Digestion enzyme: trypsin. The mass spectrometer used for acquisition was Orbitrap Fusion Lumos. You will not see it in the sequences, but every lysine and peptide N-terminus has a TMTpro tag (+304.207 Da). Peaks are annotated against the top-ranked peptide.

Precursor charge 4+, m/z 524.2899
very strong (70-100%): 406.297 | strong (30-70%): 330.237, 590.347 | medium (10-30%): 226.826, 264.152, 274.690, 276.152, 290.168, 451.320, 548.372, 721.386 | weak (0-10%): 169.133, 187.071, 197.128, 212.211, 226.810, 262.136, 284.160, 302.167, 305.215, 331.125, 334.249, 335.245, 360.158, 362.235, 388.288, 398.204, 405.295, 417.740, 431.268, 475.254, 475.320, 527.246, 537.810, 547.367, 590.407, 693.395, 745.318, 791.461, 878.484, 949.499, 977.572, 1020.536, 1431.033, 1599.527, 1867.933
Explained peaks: 451.320 is y1 +K, 548.372 is y2 +P, 274.690 is y2^2+, 791.461 is y5 +GGE, 878.484 is y6 +S, 537.810 is y8^2+ +PV, 362.235 is b1 +G, 475.320 is b2 +I, 590.347 is b3 +D, 721.386 is b4 +M, 949.499 is b6 +LD, 1020.536 is b7 +A, 693.395 is a4, 284.160 is internal PVS, 331.125 is internal SGGE, 360.158 is internal IDM, 398.204 is internal PVSGG, 527.246 is internal PVSGGE, 305.215 is whole tag
Hits: {"GIDMLDAPVSGGEPK": 0.99}
Error: -0.9 ppm | Explained intensity: 38% | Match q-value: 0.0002 | Precursor neutral mass: 2093.130 Da | Order taken from the database: L5-D6, P8-V9, G11-E13